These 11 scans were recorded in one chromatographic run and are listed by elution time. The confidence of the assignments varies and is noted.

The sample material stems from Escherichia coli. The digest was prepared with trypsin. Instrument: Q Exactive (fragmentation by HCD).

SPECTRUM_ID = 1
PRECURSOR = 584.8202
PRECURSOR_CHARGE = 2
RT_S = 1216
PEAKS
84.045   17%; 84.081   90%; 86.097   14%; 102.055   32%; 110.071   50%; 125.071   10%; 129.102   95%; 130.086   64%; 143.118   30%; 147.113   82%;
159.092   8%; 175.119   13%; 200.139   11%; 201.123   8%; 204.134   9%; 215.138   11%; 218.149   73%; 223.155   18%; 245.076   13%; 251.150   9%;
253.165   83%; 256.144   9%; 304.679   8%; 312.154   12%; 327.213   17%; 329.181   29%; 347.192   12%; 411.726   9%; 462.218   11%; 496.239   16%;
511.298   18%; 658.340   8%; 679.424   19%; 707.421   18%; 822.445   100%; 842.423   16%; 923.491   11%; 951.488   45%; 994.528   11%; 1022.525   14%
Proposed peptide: [Carbamidomethyl]-LRPSPVDEAK
Confidence: 70%
Alternatives: other (30%)
Precursor neutral mass: 1167.626 Da
Identified fragments: 822.445 -> b7; 129.102 -> y1-H2O; 84.081 -> imm(K-NH3); 147.113 -> y1; 218.149 -> y2; 130.086 -> y1-NH3; 951.488 -> b8; 102.055 -> imm(E); 143.118 -> a1; 329.181 -> y3-H2O; 679.424 -> a6; 707.421 -> b6; 511.298 -> b4; 327.213 -> b2; 84.045 -> imm(E-H2O); 842.423 -> y8; 496.239 -> internal-PSPVD; 1022.525 -> b9; 86.097 -> imm(L/I); 245.076 -> internal-DE; 312.154 -> internal-PVD; 347.192 -> y3; 462.218 -> y4; 923.491 -> a8; 200.139 -> y2-H2O; 994.528 -> a9; 411.726 -> b7^2; 201.123 -> y2-NH3; 304.679 -> b5^2; 658.340 -> y6

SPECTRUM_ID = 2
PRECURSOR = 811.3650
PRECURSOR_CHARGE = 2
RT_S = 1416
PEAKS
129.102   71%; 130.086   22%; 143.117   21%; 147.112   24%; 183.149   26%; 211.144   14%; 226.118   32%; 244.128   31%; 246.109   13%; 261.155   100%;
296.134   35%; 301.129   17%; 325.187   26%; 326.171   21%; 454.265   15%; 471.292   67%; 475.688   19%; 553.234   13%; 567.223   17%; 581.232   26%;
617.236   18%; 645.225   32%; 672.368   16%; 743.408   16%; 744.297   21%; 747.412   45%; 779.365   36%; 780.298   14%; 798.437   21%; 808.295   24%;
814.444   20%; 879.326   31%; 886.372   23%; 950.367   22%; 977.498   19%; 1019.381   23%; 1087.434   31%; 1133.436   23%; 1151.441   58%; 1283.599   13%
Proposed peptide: [Carbamidomethyl]-STM[Oxidation]DHYAASNPLNK
Confidence: 60%
Alternatives: other (40%)
Precursor neutral mass: 1620.715 Da
Identified fragments: 261.155 -> y2; 129.102 -> y1-H2O; 471.292 -> y4; 1151.441 -> b10; 779.365 -> precursor-CH4SO^2; 645.225 -> b5; 244.128 -> y2-NH3; 879.326 -> b7; 581.232 -> b5-CH4SO; 183.149 -> internal-PL-CO; 325.187 -> internal-NPL; 147.112 -> y1; 808.295 -> b6; 1019.381 -> b9-H2O; 1133.436 -> b10-H2O; 886.372 -> b8-CH4SO; 950.367 -> b8; 130.086 -> y1-NH3; 744.297 -> b6-CH4SO; 814.444 -> y8; 977.498 -> y9; 475.688 -> b8^2; 617.236 -> a5; 567.223 -> b10-H2O^2; 301.129 -> internal-HY; 743.408 -> y7; 672.368 -> y6; 454.265 -> y4-NH3; 780.298 -> a6; 211.144 -> internal-PL; 246.109 -> b2

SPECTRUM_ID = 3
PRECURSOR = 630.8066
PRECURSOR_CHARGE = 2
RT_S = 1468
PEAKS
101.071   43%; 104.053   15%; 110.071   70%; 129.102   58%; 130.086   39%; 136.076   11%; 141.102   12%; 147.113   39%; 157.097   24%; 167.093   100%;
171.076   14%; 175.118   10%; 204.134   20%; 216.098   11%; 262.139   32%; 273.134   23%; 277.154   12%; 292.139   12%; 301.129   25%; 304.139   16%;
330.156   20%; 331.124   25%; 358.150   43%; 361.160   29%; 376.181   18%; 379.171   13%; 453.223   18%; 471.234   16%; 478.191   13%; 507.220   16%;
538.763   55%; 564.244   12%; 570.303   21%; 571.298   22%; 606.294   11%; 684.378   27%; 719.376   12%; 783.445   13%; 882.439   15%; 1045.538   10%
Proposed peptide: SPH[Carbamidomethyl]YIVMNDK
Confidence: 85%
Alternatives: other (15%)
Elemental formula: C55H85N15O17S; Theoretical neutral mass: 1259.5969 Da; Precursor neutral mass: 1259.599 Da
Identified fragments: 110.071 -> imm(H); 129.102 -> y1-H2O; 538.763 -> y8^2; 358.150 -> internal-H[Carbamidomethyl]Y; 130.086 -> y1-NH3; 147.113 -> y1; 262.139 -> y2; 361.160 -> b3-H2O; 157.097 -> a2; 570.303 -> internal-H[Carbamidomethyl]YIV; 330.156 -> internal-H[Carbamidomethyl]Y-CO; 376.181 -> y3; 471.234 -> internal-H[Carbamidomethyl]YI; 507.220 -> y4; 104.053 -> imm(M); 882.439 -> y7; 379.171 -> b3; 292.139 -> internal-PH[Carbamidomethyl]; 277.154 -> internal-YI; 719.376 -> y6; 136.076 -> imm(Y); 606.294 -> y5

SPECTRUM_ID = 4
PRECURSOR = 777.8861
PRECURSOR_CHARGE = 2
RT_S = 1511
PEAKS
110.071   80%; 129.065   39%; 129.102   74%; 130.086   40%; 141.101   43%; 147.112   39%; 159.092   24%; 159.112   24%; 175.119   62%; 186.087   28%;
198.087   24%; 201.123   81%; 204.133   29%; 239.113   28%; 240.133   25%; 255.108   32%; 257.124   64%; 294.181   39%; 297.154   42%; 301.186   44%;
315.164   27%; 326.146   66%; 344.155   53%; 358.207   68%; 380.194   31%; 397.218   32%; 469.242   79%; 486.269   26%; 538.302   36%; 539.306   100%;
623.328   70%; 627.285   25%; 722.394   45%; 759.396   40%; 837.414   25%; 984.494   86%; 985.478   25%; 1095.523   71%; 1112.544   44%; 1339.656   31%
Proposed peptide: unassigned
Precursor neutral mass: 1553.758 Da

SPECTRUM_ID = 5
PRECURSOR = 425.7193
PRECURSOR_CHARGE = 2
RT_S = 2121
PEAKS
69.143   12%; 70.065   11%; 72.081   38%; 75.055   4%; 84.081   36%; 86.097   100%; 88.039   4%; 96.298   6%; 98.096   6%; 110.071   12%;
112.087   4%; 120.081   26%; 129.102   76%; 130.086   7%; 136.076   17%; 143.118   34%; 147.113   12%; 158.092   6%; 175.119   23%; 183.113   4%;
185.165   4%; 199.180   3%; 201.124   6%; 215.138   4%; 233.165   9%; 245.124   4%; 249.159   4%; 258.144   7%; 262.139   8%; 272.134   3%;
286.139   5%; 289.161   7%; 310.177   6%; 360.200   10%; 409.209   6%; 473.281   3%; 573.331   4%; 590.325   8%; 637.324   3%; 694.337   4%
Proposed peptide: [Carbamidomethyl]-VGDLFDK
Confidence: 55%
Alternatives: other (45%)
Precursor neutral mass: 849.424 Da
Identified fragments: 86.097 -> imm(L/I); 129.102 -> a1; 72.081 -> imm(V); 84.081 -> imm(K-NH3); 120.081 -> imm(F); 147.113 -> y1; 262.139 -> y2; 130.086 -> y1-NH3; 409.209 -> y3; 286.139 -> internal-GDL; 694.337 -> y6; 88.039 -> imm(D); 637.324 -> y5

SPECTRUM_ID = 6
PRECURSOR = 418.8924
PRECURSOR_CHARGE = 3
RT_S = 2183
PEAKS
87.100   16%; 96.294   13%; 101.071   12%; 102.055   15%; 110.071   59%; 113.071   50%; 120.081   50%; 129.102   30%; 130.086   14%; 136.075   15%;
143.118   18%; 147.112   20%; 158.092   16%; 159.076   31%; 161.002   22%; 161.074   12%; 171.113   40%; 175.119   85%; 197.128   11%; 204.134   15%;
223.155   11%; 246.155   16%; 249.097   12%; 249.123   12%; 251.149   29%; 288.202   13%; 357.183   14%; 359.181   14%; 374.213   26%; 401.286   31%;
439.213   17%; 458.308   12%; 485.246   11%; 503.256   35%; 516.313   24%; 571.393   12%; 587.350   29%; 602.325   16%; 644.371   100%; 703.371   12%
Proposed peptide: [Carbamidomethyl]-MLHLTVEQAR
Confidence: 50%
Alternatives: MLH[Carbamidomethyl]LTVEQAR (20%); other (30%)
Precursor neutral mass: 1253.655 Da
Identified fragments, taking the likeliest candidate: 175.119 -> y1; 110.071 -> imm(H); 503.256 -> y4; 374.213 -> y3; 439.213 -> b3; 158.092 -> y1-NH3; 246.155 -> y2; 602.325 -> y5; 102.055 -> imm(E); 357.183 -> y3-NH3; 161.074 -> a1; 101.071 -> imm(Q); 703.371 -> y6; 485.246 -> y4-H2O

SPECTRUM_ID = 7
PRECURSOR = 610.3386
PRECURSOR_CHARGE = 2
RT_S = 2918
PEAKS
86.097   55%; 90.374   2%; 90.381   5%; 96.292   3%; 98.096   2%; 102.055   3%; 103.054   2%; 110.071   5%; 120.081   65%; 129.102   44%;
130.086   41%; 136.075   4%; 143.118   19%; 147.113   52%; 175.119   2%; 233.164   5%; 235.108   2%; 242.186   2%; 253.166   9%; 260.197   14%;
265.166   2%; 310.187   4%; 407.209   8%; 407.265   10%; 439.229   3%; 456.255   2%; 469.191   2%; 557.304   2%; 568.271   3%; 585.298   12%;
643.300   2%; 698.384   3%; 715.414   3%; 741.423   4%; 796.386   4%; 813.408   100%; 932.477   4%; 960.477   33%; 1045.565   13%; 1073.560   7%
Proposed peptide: [Carbamidomethyl]-LREELDFLK
Confidence: 55%
Alternatives: LRE[Carbamidomethyl]ELDFLK (15%); other (30%)
Precursor neutral mass: 1218.663 Da
Identified fragments, taking the likeliest candidate: 813.408 -> b6; 120.081 -> imm(F); 86.097 -> imm(L/I); 147.113 -> y1; 129.102 -> y1-H2O; 130.086 -> y1-NH3; 960.477 -> b7; 143.118 -> a1; 260.197 -> y2; 1045.565 -> a8; 585.298 -> b4; 407.265 -> y3; 407.209 -> b6^2; 1073.560 -> b8; 310.187 -> b2-NH3; 932.477 -> a7; 796.386 -> b6-NH3; 698.384 -> b5; 102.055 -> imm(E); 568.271 -> b4-NH3; 439.229 -> b3-NH3; 242.186 -> y2-H2O; 557.304 -> a4; 456.255 -> b3

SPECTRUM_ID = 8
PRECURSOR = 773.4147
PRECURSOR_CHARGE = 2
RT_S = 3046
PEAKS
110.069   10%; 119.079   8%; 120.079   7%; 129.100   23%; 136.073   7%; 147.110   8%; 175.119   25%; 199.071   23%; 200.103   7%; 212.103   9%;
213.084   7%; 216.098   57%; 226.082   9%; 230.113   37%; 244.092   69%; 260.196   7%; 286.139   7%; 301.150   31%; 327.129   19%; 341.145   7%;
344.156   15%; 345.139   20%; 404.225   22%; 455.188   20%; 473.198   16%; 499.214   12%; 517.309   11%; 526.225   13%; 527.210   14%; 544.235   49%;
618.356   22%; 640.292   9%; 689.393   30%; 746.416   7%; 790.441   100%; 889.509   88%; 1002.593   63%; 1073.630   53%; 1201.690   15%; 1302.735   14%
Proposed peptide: [Carbamidomethyl]-GETQALVTATLGTAR
Confidence: 35%
Alternatives: GE[Carbamidomethyl]TQALVTATLGTAR (25%); other (40%)
Precursor neutral mass: 1544.815 Da
Identified fragments, taking the likeliest candidate: 790.441 -> y8; 889.509 -> y9; 244.092 -> b2; 1002.593 -> y10; 216.098 -> a2; 1073.630 -> y11; 544.235 -> b5; 230.113 -> internal-TQ; 301.150 -> internal-TQA; 689.393 -> y7; 175.119 -> y1; 404.225 -> y4; 618.356 -> y6; 455.188 -> b4-H2O; 345.139 -> b3; 327.129 -> b3-H2O; 473.198 -> b4; 1201.690 -> y12; 527.210 -> b5-NH3; 1302.735 -> y13; 526.225 -> b5-H2O; 517.309 -> y5; 226.082 -> b2-H2O; 212.103 -> internal-TQ-H2O; 640.292 -> b6-NH3; 200.103 -> internal-QA

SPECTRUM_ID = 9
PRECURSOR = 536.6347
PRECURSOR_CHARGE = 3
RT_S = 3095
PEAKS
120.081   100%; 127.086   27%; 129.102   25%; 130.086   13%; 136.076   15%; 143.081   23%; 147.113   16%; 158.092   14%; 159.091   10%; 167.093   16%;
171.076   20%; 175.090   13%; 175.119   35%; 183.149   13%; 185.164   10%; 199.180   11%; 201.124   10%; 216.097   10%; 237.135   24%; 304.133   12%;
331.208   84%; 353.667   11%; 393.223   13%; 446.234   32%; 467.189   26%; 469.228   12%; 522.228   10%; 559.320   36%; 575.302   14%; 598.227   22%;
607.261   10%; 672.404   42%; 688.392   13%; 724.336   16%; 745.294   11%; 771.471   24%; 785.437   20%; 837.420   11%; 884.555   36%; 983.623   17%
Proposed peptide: [Carbamidomethyl]-GTNASHVLVLIDGVR
Confidence: 70%
Alternatives: other (30%)
Precursor neutral mass: 1606.882 Da
Identified fragments: 331.208 -> y3; 672.404 -> y6; 884.555 -> y8; 559.320 -> y5; 175.119 -> y1; 446.234 -> y4; 771.471 -> y7; 237.135 -> internal-HV; 983.623 -> y9; 724.336 -> b7; 158.092 -> y1-NH3; 688.392 -> y13-NH3^2; 304.133 -> b6-H2O^2; 837.420 -> b8; 353.667 -> b7-H2O^2; 607.261 -> b6-H2O; 216.097 -> b2

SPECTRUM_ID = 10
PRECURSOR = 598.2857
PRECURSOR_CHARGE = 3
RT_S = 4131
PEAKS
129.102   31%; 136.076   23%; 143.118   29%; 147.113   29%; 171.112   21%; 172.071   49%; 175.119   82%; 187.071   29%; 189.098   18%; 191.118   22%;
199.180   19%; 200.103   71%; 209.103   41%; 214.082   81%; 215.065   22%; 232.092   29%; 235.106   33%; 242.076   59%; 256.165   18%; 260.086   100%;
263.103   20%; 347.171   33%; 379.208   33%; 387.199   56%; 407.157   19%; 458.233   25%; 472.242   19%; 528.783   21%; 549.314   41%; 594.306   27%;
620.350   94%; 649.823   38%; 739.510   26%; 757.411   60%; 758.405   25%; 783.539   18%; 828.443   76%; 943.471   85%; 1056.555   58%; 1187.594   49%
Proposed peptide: [Carbamidomethyl]-SDFAQMLDAHANFLR
Confidence: 70%
Alternatives: other (30%)
Precursor neutral mass: 1791.835 Da
Identified fragments: 260.086 -> b2; 620.350 -> y5; 943.471 -> y8; 175.119 -> y1; 828.443 -> y7; 200.103 -> internal-AQ; 757.411 -> y6; 242.076 -> b2-H2O; 1056.555 -> y9; 1187.594 -> y10; 549.314 -> y4; 209.103 -> internal-AH; 649.823 -> y11-NH3^2; 347.171 -> internal-FAQ; 379.208 -> y6^2; 235.106 -> internal-DF-CO; 187.071 -> internal-DA; 232.092 -> a2; 594.306 -> y10^2; 528.783 -> y9^2; 263.103 -> internal-DF; 407.157 -> b3; 472.242 -> y8^2

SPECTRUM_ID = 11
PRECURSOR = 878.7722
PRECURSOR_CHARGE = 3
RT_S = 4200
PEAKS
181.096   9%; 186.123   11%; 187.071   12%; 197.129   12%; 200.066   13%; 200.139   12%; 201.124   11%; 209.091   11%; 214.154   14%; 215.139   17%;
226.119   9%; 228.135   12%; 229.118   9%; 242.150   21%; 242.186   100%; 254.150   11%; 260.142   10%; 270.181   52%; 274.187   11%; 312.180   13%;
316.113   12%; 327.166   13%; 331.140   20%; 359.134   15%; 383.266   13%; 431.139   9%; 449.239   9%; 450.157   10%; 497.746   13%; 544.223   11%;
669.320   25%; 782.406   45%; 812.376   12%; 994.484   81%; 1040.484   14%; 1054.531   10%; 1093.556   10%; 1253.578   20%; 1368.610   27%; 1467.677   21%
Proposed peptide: [Carbamidomethyl]-IVLQLDGEEIVDC[Carbamidomethyl]VPDIGYHHR
Confidence: 75%
Alternatives: other (25%)
Precursor neutral mass: 2633.295 Da
Identified fragments: 242.186 -> a2; 994.484 -> y8; 270.181 -> b2; 782.406 -> y6; 1368.610 -> y11; 669.320 -> y5; 1467.677 -> y12; 242.150 -> internal-LQ; 1253.578 -> y10; 214.154 -> internal-LQ-CO; 383.266 -> b3; 497.746 -> y8^2; 312.180 -> y2; 197.129 -> internal-VP; 316.113 -> internal-GEE; 187.071 -> internal-GE; 201.124 -> internal-LD-CO; 1093.556 -> y9; 1054.531 -> b9; 449.239 -> y3; 431.139 -> internal-DGEE; 229.118 -> internal-LD